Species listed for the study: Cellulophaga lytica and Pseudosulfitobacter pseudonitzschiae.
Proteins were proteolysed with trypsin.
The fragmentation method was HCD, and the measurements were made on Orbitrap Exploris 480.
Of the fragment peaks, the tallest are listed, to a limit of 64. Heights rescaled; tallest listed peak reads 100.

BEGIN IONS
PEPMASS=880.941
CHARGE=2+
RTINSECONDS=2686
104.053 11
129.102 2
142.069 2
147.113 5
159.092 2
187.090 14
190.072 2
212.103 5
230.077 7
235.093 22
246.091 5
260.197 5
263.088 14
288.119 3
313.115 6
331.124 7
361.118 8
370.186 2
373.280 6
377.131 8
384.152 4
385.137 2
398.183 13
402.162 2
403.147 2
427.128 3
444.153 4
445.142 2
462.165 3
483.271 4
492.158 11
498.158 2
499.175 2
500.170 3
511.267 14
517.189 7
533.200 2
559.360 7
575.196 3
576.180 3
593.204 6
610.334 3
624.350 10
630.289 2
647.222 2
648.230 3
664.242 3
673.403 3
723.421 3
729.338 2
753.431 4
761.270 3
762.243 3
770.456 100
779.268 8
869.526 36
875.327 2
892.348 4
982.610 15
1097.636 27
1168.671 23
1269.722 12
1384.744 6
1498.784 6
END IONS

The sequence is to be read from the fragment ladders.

At charge 2+, a precursor m/z of 880.941 gives a neutral mass of 1759.867 Da.

The y-ion series, read from the C-terminus, with a start of 19.018 (water plus a proton):
y1 147.113: +128.095 = K
y2 260.197: +113.084 = L/I
y3 373.280: +113.083 = L/I
y4 559.360: +186.080 = W
y5 673.403: +114.043 = N
y6 770.456: +97.053 = P
y7 869.526: +99.070 = V
y8 982.610: +113.084 = L/I
y9 1097.636: +115.026 = D
y10 1168.671: +71.035 = A
y11 1269.722: +101.051 = T
y12 1384.744: +115.022 = D
y13 1498.784: +114.040 = N
Between the last y ion and the whole peptide (MH+): 262.09 = a gap, perhaps D + F, or M + M

The b series is read from the N-terminus and starts from a proton (1.007):
b2 263.088: +262.081 = a gap, perhaps D + F, or D + M(+15.99), or M + M
b3 377.131: +114.043 = N
b4 492.158: +115.027 = D
b5 593.204: +101.046 = T
b6 664.242: +71.038 = A
b7 779.268: +115.026 = D
b8 892.348: +113.080 = L/I

So far the sequence reads (262.081 Da)NDTADLVPNWLLK, with masses in place of the unread parts. L = Leu or Ile.

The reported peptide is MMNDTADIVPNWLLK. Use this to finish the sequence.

MM accounts for the 262.081 gap (calc. 262.081).
Whole peptide: calculated 1759.864 Da, measured 1759.867.

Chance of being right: 99%
Ions assigned: 104.053 imm. M, 129.102 y1-H2O+, 147.113 y1+, 159.092 imm. W, 212.103 internal PN, 230.077 internal ND, 235.093 a2+, 246.091 internal MN, 260.197 y2+, 263.088 b2+, 288.119 internal DTA, 313.115 internal NDT-H2O, 331.124 internal NDT, 361.118 internal MND, 373.280 y3+, 377.131 b3+, 398.183 internal PNW, 402.162 internal NDTA, 403.147 internal DTAD, 462.165 internal MNDT, 492.158 b4+, 511.267 internal PNWL, 559.360 y4+, 575.196 b5-H2O+, 576.180 b5-NH3+, 593.204 b5+, 624.350 internal PNWLL, 647.222 b6-NH3+, 664.242 b6+, 673.403 y5+, 753.431 y6-NH3+, 762.243 b7-NH3+, 770.456 y6+, 779.268 b7+, 869.526 y7+, 875.327 b8-NH3+, 892.348 b8+, 982.610 y8+, 1097.636 y9+, 1168.671 y10+, 1269.722 y11+, 1384.744 y12+, 1498.784 y13+